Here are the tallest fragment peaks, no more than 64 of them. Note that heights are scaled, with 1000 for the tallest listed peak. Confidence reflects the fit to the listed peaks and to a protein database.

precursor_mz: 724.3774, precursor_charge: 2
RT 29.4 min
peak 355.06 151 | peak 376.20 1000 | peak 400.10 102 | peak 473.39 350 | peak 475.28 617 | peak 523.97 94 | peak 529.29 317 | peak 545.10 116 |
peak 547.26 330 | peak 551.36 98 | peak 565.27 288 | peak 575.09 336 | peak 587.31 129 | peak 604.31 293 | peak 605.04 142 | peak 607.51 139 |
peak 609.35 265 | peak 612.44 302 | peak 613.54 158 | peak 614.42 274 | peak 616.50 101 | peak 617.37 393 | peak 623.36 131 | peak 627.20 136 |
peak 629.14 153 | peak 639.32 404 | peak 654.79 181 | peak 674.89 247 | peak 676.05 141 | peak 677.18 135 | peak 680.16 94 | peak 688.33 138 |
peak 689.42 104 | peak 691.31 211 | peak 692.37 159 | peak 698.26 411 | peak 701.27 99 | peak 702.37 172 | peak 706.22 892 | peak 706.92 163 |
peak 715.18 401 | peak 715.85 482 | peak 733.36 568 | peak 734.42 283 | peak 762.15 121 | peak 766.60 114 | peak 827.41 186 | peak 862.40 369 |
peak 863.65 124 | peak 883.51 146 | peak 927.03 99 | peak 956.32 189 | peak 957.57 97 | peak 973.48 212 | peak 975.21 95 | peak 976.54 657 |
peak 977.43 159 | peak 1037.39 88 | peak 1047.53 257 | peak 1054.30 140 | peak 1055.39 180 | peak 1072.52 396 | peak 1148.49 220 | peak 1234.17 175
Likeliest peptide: VAETANEEEVK[TMT6plex]
Match confidence: 99%
Elemental formula: C58[13C]4H103N14[15N]O24 | Calculated mass: 1446.7405 Da | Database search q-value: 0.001 | From protein: ATP-binding cassette sub-family E member 1 (ABCE1, P61221) | Residues: 333-343 | Protein's organism: Homo sapiens | Neutral mass: 1446.740 Da
Peaks accounted for: y1 = 376.20; y2 = 475.28; y8^2+ = 575.09; y3-NH3 = 587.31; y3 = 604.31; y9^2+ = 639.32; y10^2+ = 674.89; b7-NH3 = 698.26; y4 = 733.36; y4 13C = 734.42; y5 = 862.40; b9-NH3 = 956.32; b9 = 973.48; y6 = 976.54; y6 13C = 977.43; y7 = 1047.53; b10-NH3 = 1055.39; b10 = 1072.52; y8 = 1148.49

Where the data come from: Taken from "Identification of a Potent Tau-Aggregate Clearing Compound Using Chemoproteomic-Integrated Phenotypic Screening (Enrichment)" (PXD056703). The sample material stems from Homo sapiens. Sample details: strain: SH-SY5Y; material: cell lysate; extract: streptavidin enrichment of probe-labelled proteins. Proteins were digested with trypsin. Precursors were fragmented using CID; instrument: Orbitrap Fusion Lumos. Fragments were measured at unit resolution, so match them within 0.5 m/z.